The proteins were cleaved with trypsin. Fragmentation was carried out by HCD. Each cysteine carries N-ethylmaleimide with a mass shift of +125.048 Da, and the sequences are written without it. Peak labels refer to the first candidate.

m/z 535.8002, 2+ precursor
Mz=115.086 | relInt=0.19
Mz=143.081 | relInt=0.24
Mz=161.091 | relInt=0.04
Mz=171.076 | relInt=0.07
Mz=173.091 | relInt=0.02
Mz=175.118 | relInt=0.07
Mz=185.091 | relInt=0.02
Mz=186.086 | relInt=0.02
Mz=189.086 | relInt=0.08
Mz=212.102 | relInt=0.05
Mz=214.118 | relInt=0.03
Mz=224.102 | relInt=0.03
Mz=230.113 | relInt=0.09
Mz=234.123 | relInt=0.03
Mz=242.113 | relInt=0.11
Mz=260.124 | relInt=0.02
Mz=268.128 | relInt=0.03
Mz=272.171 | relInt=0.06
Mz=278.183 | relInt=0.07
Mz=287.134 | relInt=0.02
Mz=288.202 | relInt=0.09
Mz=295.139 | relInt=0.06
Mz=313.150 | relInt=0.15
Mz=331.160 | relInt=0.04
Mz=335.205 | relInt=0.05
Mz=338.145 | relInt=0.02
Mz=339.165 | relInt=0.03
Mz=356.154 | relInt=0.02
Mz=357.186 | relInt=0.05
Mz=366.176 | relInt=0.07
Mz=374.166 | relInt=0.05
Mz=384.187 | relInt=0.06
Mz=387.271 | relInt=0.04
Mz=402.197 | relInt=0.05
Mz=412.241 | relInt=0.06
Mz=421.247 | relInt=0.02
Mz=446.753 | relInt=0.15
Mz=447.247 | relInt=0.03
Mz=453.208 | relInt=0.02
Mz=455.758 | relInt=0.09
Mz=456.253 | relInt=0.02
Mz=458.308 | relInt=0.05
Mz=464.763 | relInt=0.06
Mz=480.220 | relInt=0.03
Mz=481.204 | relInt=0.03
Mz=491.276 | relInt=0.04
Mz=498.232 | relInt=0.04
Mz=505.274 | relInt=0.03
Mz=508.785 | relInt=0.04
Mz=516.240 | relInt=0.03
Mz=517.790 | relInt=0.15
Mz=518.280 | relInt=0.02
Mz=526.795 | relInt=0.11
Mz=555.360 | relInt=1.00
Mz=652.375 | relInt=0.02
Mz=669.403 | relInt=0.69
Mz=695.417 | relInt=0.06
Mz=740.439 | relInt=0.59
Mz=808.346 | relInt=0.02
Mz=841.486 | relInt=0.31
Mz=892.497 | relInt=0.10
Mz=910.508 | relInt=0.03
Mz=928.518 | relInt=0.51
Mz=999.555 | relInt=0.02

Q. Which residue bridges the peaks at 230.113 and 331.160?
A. For a gap of 101.047, the match is threonine (T), with residue mass 101.048.

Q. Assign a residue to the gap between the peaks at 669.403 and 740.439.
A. Taking the difference yields 71.036, in agreement with alanine (A), residue mass 71.037.

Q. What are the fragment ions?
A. 115.086 a2; 143.081 b2; 161.091 int ST-CO; 171.076 int ST-H2O; 173.091 int TA; 175.118 y1; 186.086 int AN; 189.086 int ST; 212.102 b3-H2O; 230.113 b3; 242.113 int AST-H2O; 260.124 int AST; 278.183 y5^2; 287.134 int TAN; 288.202 y2; 313.150 b4-H2O; 331.160 b4; 335.205 y6^2; 374.166 int STAN; 384.187 b5-H2O; 387.271 y3; 402.197 b5; 412.241 y8-H2O^2; 421.247 y8^2; 455.758 y9-H2O^2; 456.253 y9-NH3^2; 458.308 y4; 464.763 y9^2; 491.276 y10-H2O^2; 498.232 b6-H2O; 516.240 b6; 526.795 precursor-H2O^2; 555.360 y5; 652.375 y6-NH3; 669.403 y6; 740.439 y7; 841.486 y8; 910.508 y9-H2O; 928.518 y9; 999.555 y10

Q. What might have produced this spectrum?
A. AASTANPAVLR [99%]

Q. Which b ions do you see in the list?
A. b2, b3, b4, b5 and b6.

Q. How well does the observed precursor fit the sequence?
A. Referenced to the computed m/z of 535.8013, the error is -2.0 ppm.

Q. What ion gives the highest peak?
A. The m/z 555.360 peak is y5, meaning the last 5 residues (PAVLR), charge 1+.

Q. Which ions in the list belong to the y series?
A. y1, y2, y3, y4, y5, y6, y7, y8, y9 and y10.